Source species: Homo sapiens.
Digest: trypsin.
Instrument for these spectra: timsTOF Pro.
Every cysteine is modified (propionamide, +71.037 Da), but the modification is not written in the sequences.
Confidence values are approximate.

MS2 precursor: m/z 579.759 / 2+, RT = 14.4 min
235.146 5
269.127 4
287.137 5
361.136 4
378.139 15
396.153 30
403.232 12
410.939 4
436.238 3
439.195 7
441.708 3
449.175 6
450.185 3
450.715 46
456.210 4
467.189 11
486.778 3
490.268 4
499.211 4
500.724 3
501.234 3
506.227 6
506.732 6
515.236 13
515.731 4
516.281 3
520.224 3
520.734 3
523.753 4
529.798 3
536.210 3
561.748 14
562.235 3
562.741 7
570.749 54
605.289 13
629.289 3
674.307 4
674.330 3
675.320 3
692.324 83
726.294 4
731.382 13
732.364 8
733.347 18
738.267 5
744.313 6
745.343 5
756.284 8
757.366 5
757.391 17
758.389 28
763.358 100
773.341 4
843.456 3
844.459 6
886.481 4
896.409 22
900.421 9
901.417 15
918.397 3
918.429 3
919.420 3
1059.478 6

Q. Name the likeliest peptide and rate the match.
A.
- EEHASSDVER (99%)

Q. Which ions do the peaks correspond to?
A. 403.23 = y3 | 605.29 = y5 | 692.32 = y6 | 763.36 = y7 | 900.42 = y8 | 450.72 = y8++ | 515.24 = y9++ | 396.15 = b3 | 467.19 = b4 | 756.28 = b7 | 287.14 = y2-NH3 | 501.23 = y4-NH3 | 674.31 = y6-H2O | 745.34 = y7-H2O | 441.71 = y8-H2O++ | 506.23 = y9-H2O++ | 378.14 = b3-H2O | 449.18 = b4-H2O | 536.21 = b5-H2O | 738.27 = b7-H2O | 439.20 = a4 | 570.75 = precursor-H2O++ | 361.14 = internal-ASSD | 506.73 = y9-H2O++ iso1

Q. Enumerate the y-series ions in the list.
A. y3, y5, y6, y7, y8 and y9.